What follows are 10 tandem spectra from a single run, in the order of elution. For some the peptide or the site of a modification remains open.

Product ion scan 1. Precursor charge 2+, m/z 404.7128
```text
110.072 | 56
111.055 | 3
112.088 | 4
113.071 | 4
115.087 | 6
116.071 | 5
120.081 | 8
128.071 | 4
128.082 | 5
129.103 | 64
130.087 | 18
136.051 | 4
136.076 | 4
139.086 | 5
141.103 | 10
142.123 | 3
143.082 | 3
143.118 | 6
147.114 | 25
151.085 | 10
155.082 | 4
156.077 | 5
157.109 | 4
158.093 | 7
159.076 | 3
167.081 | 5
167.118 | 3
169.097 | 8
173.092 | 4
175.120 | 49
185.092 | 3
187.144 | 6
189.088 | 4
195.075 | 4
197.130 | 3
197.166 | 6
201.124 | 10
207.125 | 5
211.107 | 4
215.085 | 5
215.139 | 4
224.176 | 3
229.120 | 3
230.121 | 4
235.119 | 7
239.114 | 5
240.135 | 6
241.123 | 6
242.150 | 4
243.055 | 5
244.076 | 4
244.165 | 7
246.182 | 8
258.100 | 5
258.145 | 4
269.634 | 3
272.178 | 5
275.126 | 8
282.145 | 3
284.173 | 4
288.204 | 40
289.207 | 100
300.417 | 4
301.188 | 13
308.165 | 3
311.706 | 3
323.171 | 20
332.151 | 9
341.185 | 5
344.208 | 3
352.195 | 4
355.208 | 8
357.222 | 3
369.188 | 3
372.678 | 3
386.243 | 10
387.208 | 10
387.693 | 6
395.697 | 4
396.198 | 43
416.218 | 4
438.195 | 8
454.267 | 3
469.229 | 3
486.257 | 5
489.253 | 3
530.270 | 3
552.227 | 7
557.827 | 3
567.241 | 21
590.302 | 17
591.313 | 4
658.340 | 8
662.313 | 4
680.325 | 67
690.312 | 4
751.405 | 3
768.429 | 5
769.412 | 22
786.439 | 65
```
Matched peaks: 680.325 = y6 | 129.103 = y1-H2O | 396.198 = parent-NH3^2 | 147.114 = y1 | 567.241 = y5 | 130.087 = y1-NH3 | 301.188 = y3 | 332.151 = y6-NH3^2 | 438.195 = y4 | 244.165 = y2 | 662.313 = b6 | 224.176 = b2-H2O
Call: KLEDGPK, carrying a sodium ion in place of a proton (+21.982 Da) at an undetermined site
Probability correct: 0.90
Precursor neutral mass: 807.411 Da

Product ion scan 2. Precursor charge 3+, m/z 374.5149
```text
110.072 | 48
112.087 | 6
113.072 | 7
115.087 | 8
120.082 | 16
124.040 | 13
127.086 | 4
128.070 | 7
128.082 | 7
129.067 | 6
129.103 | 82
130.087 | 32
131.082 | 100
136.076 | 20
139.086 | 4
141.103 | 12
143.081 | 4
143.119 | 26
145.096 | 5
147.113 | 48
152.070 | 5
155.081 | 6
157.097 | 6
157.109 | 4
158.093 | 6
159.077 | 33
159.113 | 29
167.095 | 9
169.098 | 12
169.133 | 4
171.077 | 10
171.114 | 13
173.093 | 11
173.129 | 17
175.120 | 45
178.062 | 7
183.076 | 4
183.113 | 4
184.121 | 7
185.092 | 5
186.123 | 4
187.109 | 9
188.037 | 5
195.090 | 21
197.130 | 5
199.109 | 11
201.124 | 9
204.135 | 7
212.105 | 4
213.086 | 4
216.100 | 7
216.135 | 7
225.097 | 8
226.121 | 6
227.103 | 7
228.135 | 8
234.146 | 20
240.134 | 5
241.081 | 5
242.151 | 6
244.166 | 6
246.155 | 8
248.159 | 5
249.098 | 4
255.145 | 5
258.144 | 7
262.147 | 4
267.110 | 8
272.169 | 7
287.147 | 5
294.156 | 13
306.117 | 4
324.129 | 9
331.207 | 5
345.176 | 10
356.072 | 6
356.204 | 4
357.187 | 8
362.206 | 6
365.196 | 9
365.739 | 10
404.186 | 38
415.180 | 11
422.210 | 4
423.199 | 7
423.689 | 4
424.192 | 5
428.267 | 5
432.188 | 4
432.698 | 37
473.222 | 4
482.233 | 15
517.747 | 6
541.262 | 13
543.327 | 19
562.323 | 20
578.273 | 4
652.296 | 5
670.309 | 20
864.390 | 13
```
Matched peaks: none
Call: no reliable match
Precursor neutral mass: 1120.523 Da

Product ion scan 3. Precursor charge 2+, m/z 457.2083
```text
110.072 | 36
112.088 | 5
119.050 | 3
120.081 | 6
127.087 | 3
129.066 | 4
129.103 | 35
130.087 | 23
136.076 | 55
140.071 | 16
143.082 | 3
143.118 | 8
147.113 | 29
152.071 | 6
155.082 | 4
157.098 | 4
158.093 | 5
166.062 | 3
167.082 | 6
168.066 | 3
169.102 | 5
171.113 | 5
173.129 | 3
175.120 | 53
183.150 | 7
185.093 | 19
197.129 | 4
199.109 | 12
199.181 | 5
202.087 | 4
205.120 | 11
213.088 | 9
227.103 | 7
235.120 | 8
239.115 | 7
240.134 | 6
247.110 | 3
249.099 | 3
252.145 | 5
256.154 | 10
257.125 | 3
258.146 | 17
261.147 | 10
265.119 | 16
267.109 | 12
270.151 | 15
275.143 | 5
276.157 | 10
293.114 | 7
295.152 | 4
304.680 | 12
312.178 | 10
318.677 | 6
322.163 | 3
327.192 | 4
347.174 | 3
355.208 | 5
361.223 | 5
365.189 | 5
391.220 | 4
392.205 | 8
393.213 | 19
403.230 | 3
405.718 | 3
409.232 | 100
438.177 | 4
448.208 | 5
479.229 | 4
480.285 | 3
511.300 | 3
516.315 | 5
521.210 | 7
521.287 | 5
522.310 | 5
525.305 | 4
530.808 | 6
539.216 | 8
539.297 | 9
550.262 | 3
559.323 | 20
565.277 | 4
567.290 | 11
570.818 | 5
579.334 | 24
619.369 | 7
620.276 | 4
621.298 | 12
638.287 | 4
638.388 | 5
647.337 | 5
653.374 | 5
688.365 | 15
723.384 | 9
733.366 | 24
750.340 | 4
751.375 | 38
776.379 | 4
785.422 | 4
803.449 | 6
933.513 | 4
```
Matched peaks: 136.076 = immonium Y | 129.103 = y1-H2O | 147.113 = y1 | 130.087 = y1-NH3 | 265.119 = a2 | 621.298 = y5 | 293.114 = b2 | 448.208 = parent-H2O^2 | 479.229 = y3 | 750.340 = y6 | 550.262 = y4 | 347.174 = y2-H2O
Call: YEAANW(diox)K
Probability correct: 0.75
Other possibilities: other, 0.25
Precursor neutral mass: 912.402 Da

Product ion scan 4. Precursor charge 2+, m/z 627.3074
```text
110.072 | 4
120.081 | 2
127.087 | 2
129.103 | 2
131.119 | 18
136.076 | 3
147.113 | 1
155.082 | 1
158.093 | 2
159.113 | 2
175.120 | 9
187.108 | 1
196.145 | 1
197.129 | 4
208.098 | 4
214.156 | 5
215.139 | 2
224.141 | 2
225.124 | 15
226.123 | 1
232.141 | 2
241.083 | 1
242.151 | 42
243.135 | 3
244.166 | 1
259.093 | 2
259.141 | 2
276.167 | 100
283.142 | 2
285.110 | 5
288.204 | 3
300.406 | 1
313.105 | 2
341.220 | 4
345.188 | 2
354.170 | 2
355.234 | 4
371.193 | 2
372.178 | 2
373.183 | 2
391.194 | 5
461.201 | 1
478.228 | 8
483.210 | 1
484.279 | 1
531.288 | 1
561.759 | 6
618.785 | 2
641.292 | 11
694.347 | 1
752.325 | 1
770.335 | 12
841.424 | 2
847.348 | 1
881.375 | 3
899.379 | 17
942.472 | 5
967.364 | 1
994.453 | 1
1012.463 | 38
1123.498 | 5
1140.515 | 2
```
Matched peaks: 276.167 = y2 | 242.151 = b2 | 1012.463 = y8 | 899.379 = y7 | 225.124 = b2-NH3 | 770.335 = y6 | 641.292 = y5 | 175.120 = y1 | 478.228 = y4 | 561.759 = y9-H2O^2 | 214.156 = a2 | 391.194 = y3 | 1123.498 = y9-NH3 | 355.234 = b3 | 136.076 = immonium Y | 881.375 = y7-H2O | 243.135 = int(LE) | 354.170 = int(LEE-H2O) | 215.139 = int(LE-CO) | 259.093 = int(EE) | 1140.515 = y9 | 373.183 = y3-H2O | 371.193 = int(QLE) | 372.178 = int(LEE) | 224.141 = b2-H2O | 259.141 = y2-NH3 | 158.093 = y1-NH3 | 461.201 = y4-NH3 | 752.325 = y6-H2O | 241.083 = int(EE-H2O) | 994.453 = y8-H2O | 484.279 = b4
Call: IQLEEYSN(deam)TR
Probability correct: 0.99
Precursor neutral mass: 1252.600 Da; Residues the ladder does not order: none

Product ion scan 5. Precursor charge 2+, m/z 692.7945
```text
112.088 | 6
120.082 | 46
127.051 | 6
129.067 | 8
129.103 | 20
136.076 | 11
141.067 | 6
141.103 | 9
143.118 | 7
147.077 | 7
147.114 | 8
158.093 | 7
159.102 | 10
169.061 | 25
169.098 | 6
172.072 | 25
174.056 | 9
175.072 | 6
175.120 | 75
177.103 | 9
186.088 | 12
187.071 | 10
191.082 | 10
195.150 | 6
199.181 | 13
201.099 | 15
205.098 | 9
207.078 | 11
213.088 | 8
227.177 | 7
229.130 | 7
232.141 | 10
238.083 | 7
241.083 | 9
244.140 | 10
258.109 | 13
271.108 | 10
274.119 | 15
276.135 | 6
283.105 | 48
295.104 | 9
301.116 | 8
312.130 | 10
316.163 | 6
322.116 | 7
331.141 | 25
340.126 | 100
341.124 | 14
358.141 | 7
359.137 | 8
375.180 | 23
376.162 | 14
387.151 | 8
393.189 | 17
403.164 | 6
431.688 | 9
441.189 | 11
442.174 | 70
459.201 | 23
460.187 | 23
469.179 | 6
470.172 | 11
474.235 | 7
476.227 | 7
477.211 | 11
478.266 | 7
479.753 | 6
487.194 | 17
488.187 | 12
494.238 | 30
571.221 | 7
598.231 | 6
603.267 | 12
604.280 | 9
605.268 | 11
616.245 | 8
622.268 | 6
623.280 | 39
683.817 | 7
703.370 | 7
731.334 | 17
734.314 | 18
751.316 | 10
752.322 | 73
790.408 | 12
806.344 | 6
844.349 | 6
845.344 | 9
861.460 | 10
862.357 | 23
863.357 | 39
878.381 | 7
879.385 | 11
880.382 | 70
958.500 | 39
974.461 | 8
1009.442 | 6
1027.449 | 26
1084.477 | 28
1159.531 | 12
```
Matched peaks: 340.126 = b4-H2O | 175.120 = y1 | 752.322 = y5 | 880.382 = y6 | 283.105 = b3-H2O | 120.082 = immonium F | 863.357 = y6-NH3 | 623.280 = y4 | 494.238 = y3 | 1084.477 = y8 | 1027.449 = y7 | 172.072 = int(GN) | 169.061 = b2-H2O | 375.180 = y2-H2O | 734.314 = y5-H2O | 393.189 = y2 | 487.194 = b5-H2O | 376.162 = y2-NH3 | 258.109 = int(QE) | 605.268 = y4-H2O | 477.211 = y3-NH3 | 187.071 = b2 | 177.103 = int(GF-CO) | 205.098 = int(GF) | 431.688 = y6-H2O^2 | 387.151 = int(QEE) | 301.116 = b3 | 616.245 = b6-NH3 | 358.141 = b4 | 158.093 = y1-NH3 | 476.227 = y3-H2O | 276.135 = int(FQ) | 112.088 = immonium R-NH3 | 1009.442 = y7-H2O
Call: EGNGFQEETW(diox)R
Probability correct: 0.90
Precursor neutral mass: 1383.574 Da; Residues the ladder does not order: E1-G2

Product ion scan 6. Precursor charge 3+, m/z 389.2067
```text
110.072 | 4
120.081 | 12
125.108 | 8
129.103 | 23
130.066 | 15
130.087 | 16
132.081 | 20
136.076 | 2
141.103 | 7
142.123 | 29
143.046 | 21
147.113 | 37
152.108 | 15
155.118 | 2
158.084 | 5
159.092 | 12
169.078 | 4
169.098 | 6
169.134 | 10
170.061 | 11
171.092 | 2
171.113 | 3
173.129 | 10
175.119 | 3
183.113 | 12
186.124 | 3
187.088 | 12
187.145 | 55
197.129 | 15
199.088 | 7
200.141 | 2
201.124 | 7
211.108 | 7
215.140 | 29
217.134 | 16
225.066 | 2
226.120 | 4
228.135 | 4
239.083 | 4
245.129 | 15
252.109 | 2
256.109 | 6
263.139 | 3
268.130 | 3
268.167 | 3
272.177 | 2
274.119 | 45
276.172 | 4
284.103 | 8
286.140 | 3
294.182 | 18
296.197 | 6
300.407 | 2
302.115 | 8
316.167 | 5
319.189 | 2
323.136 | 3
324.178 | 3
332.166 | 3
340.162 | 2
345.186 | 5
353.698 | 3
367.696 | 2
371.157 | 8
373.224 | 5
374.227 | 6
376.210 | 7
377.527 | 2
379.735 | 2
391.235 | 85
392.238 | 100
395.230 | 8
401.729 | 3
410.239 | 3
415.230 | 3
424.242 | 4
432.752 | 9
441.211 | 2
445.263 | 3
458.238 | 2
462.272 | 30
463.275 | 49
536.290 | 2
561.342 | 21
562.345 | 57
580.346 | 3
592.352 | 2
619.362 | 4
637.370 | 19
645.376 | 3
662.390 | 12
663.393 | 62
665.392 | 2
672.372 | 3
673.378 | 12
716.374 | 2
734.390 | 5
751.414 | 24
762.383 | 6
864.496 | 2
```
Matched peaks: 274.119 = a2 | 147.113 = y1 | 751.414 = y6 | 129.103 = y1-H2O | 637.370 = y5 | 294.182 = y2 | 130.087 = y1-NH3 | 159.092 = immonium W | 120.081 = immonium F | 432.752 = y7^2 | 302.115 = b2 | 395.230 = y3 | 284.103 = b2-H2O | 376.210 = y6^2 | 734.390 = y6-NH3 | 276.172 = y2-H2O | 424.242 = y7-NH3^2 | 619.362 = y5-H2O | 580.346 = y4 | 319.189 = y5^2 | 864.496 = y7 | 367.696 = y6-NH3^2 | 458.238 = int(NGK(cam)T)
Call: DWLNGK(cam)TFK
Probability correct: 0.90
Precursor neutral mass: 1164.598 Da; Residues the ladder does not order: D1-W2

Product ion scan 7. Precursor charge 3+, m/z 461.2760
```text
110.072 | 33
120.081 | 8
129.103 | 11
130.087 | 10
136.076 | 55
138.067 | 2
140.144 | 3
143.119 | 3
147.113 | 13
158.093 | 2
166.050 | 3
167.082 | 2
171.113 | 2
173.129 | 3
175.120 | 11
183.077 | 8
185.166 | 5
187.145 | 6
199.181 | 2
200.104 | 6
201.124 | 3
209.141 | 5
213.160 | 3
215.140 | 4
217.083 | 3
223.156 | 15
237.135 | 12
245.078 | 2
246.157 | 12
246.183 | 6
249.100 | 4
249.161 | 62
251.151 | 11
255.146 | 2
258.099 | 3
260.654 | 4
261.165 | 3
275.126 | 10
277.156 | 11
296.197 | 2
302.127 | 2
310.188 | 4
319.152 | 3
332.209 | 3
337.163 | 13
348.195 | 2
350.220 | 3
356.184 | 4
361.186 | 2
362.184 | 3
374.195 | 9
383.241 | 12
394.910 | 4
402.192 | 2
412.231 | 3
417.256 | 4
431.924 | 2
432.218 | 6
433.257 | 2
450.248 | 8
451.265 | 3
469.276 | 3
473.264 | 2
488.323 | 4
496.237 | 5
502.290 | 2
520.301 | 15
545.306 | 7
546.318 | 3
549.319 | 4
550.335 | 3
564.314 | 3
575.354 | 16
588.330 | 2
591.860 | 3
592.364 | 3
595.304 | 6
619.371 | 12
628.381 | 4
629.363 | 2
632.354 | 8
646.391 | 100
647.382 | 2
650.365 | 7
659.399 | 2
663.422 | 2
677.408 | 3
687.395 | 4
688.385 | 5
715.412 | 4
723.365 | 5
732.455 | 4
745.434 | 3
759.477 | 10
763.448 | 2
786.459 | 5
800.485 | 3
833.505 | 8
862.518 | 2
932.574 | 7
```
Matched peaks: 110.072 = immonium H | 520.301 = y4 | 337.163 = b3 | 147.113 = y1 | 619.371 = y5 | 383.241 = y3 | 129.103 = y1-H2O | 130.087 = y1-NH3 | 374.195 = int(VHH) | 450.248 = b4 | 183.077 = b2-NH3 | 632.354 = b6-H2O | 833.505 = y7 | 650.365 = b6 | 932.574 = y8 | 200.104 = b2 | 246.183 = y2 | 549.319 = b5 | 310.188 = y5^2 | 260.654 = y4^2 | 732.455 = y6 | 394.910 = y10^3 | 417.256 = y7^2 | 592.364 = y10^2 M+1 | 451.265 = int(HIVT) | 591.860 = y10^2 | 745.434 = b7-H2O | 319.152 = b3-H2O | 350.220 = int(HIV) | 473.264 = int(VHHV) | 763.448 = b7 | 647.382 = y11-NH3^2 | 502.290 = y4-H2O | 862.518 = b8
Call: AQHIVTIVHHVK
Probability correct: 0.99
Precursor neutral mass: 1380.806 Da; Residues the ladder does not order: A1-Q2

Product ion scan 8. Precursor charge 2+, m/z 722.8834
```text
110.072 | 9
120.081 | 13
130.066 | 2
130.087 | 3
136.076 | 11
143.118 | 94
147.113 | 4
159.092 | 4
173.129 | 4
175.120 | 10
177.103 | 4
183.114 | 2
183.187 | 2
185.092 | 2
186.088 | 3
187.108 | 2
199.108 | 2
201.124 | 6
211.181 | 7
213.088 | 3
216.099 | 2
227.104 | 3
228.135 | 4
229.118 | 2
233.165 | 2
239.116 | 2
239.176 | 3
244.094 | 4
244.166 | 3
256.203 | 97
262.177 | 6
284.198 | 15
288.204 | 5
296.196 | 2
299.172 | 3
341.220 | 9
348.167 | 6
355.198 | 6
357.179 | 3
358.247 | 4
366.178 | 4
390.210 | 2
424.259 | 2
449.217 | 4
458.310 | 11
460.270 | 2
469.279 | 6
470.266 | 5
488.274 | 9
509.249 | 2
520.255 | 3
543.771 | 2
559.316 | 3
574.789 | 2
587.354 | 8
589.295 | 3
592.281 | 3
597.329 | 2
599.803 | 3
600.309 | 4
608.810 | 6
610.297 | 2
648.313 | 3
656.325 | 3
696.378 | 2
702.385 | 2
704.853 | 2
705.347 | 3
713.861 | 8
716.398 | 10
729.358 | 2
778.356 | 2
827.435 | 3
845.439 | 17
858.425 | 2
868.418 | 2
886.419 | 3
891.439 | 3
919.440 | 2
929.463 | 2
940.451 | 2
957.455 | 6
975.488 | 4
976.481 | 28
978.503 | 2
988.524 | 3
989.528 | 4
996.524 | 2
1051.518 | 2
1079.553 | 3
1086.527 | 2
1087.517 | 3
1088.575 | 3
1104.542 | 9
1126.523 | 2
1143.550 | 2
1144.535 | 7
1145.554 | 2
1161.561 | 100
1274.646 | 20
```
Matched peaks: 1161.561 = y10 | 256.203 = a2 | 143.118 = a1 | 976.481 = y8 | 1274.646 = y11 | 845.439 = y7 | 284.198 = b2 | 458.310 = y4 | 175.120 = y1 | 716.398 = y6 | 341.220 = b3 | 1104.542 = y9 | 587.354 = y5 | 1144.535 = y10-NH3 | 469.279 = b4 | 288.204 = y2 | 1087.517 = y9-NH3 | 186.088 = int(GQ) | 827.435 = y7-H2O | 299.172 = int(LGQ) | 543.771 = y9-H2O^2 | 1143.550 = y10-H2O | 729.358 = b6 | 1086.527 = y9-H2O
Call: (cam)-LLGQMEEEGILR
Probability correct: 0.80
Other possibilities: other, 0.20
Precursor neutral mass: 1443.752 Da

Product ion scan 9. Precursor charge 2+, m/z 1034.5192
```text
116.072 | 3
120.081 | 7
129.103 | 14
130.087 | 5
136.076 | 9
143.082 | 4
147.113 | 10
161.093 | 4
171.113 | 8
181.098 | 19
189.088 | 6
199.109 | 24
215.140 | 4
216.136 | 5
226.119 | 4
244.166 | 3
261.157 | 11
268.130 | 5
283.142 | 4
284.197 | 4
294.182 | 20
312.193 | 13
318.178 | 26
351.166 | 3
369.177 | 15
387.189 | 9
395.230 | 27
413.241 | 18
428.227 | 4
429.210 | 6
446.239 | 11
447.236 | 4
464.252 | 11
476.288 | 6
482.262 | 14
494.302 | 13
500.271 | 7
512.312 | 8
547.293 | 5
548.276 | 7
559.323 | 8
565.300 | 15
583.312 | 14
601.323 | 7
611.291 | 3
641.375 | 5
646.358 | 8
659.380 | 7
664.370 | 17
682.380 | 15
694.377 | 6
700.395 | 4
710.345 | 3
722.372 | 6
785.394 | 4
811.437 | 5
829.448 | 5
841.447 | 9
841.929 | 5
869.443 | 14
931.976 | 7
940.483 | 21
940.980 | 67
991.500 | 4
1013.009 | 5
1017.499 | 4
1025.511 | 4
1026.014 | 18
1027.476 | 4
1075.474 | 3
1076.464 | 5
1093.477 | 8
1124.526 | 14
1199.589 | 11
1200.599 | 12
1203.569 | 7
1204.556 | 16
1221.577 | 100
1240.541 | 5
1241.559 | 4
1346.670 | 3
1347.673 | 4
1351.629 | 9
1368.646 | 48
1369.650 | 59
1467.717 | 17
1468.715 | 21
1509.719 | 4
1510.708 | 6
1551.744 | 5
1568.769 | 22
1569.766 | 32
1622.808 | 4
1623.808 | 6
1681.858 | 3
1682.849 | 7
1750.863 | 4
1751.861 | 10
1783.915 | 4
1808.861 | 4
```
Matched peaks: 1221.577 = y11 | 1369.650 = y12 M+1 | 1368.646 = y12 | 1569.766 = y14 M+1 | 318.178 = y3 | 199.109 = int(TP) | 1568.769 = y14 | 1468.715 = y13 M+1 | 940.483 = y17^2 | 294.182 = int(PTL-H2O) | 181.098 = int(TP-H2O) | 1026.014 = parent-NH3^2 | 413.241 = int(TPTL) | 1467.717 = y13 | 1204.556 = y11-NH3 | 369.177 = b4-H2O | 682.380 = b7-H2O | 482.262 = b5-H2O | 129.103 = y1-H2O | 1124.526 = y10 | 583.312 = b6-H2O | 312.193 = int(PTL) | 261.157 = y2 | 446.239 = y4 | 147.113 = y1 | 1351.629 = y12-NH3 | 387.189 = b4 | 171.113 = int(TP-CO) | 512.312 = int(PTLTV) | 559.323 = y5 | 659.380 = int(PTLTVF) | 931.976 = y17-NH3^2 | 601.323 = b6 | 1203.569 = y11-H2O | 120.081 = immonium F | 500.271 = b5 | 1623.808 = b15 M+1 | 429.210 = y4-NH3 | 189.088 = b2 | 829.448 = b8-H2O | 268.130 = b3-H2O | 130.087 = y1-NH3 | 1551.744 = y14-NH3 | 1509.719 = b14 | 161.093 = a2 | 1025.511 = parent-H2O^2 | 1750.863 = b16 | 215.140 = int(TL) | 428.227 = y4-H2O | 700.395 = b7 | 1027.476 = y9 | 1622.808 = b15 | 1681.858 = y15 | 611.291 = y11^2 | 710.345 = y6
Call: STPTLTVFPPSTEELQGNK and a sodium ion in place of a proton (+21.982 Da), position not fixed by the fragments
Probability correct: 0.90
Precursor neutral mass: 2067.024 Da

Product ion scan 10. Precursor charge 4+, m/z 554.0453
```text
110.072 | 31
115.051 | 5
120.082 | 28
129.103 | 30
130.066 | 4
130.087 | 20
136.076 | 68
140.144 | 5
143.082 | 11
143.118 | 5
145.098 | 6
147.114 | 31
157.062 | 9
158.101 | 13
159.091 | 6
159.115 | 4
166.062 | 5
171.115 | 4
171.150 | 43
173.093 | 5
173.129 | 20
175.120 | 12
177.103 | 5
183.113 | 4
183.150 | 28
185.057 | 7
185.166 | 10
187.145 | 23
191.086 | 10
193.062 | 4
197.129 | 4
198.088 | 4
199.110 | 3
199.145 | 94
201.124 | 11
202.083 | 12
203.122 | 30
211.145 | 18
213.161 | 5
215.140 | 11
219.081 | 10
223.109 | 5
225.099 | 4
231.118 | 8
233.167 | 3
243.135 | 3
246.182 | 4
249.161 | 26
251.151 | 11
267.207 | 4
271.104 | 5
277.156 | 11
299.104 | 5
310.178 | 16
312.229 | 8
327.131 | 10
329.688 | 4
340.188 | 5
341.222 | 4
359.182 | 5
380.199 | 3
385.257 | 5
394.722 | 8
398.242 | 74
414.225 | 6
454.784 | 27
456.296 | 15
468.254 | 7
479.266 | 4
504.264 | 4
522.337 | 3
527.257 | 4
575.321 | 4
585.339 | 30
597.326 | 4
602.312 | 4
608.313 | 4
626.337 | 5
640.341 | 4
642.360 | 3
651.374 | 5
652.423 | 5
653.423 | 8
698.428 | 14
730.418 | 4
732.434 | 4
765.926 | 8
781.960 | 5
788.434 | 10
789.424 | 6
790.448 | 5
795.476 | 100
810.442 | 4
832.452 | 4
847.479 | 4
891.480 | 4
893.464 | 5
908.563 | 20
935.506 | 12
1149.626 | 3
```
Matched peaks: 136.076 = immonium Y | 110.072 = immonium H | 147.114 = y1 | 129.103 = y1-H2O | 120.082 = immonium F | 249.161 = a2 | 130.087 = y1-NH3 | 310.178 = y2 | 935.506 = y7 | 277.156 = b2 | 788.434 = y6 | 394.722 = y6^2 | 468.254 = y7^2 | 893.464 = b15-H2O^2 | 651.374 = y5 | 608.313 = y15^3 | 575.321 = y9^2 | 479.266 = y12^3 | 522.337 = y4 | 1149.626 = y9 | 380.199 = b6-H2O^2
Call: IYIHSYNTATIFHELVYK as its M+1 isotope
Probability correct: 0.98
Precursor neutral mass: 2212.152 Da (M+1 peak); Residues the ladder does not order: I1-Y2, H4-Y6, N7-A9, T10-I11, L15-V16

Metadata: The biological material was derived from Homo sapiens. For digestion, trypsin was used. The measurements used Q Exactive as the mass spectrometer and HCD for fragmentation.